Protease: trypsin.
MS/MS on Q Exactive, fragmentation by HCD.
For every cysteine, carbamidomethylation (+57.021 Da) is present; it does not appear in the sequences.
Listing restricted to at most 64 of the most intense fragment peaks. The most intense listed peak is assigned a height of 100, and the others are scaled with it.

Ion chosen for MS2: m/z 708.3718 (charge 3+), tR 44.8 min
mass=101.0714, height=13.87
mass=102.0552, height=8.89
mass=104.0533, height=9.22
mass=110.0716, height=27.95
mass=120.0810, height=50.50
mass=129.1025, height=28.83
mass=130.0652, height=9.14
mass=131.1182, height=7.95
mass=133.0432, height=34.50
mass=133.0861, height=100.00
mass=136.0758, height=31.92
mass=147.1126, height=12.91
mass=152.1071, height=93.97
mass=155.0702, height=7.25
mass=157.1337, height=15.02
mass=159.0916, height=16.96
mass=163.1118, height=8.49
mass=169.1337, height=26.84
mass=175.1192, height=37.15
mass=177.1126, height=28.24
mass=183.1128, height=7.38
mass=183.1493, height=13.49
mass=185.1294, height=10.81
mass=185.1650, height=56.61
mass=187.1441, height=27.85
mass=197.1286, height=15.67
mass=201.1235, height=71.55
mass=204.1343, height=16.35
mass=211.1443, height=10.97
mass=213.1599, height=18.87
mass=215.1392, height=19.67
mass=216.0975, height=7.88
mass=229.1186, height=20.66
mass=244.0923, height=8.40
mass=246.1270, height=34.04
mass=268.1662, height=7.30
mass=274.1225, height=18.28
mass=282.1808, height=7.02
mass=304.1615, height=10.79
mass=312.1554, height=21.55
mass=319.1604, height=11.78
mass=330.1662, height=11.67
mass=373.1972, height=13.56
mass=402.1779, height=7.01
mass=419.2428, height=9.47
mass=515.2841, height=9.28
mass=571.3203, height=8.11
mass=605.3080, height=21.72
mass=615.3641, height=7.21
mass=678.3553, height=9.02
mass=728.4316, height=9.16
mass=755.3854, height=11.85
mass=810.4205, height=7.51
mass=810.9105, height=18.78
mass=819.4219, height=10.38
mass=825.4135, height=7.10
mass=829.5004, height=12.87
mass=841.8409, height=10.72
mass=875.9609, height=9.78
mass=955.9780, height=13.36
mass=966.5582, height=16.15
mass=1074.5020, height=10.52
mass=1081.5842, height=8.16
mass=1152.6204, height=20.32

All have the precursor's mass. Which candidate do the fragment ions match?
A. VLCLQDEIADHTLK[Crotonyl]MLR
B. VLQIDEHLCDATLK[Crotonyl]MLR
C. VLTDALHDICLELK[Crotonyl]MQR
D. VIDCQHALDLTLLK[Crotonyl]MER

VLCLQDEIADHTLK[Crotonyl]MLR, candidate A. Matched ions (b and y): 12 for A, 6 for B, 3 for C and 4 for D.

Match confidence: 0.99
What each peak is: 175.1192 = y(1); 419.2428 = y(3); 615.3641 = y(4); 829.5004 = y(6); 966.5582 = y(7); 1081.5842 = y(8); 1152.6204 = y(9); 755.3854 = y(12)²⁺; 819.4219 = y(13)²⁺; 875.9609 = y(14)²⁺; 955.9780 = y(15)²⁺; 213.1599 = b(2); 810.4205 = y(13)-H2O²⁺; 810.9105 = y(13)-NH3²⁺; 185.1650 = a(2); 402.1779 = internal-CLQ; 101.0714 = Q immonium; 102.0552 = E immonium; 104.0533 = M immonium; 110.0716 = H immonium; 133.0432 = C(cam) immonium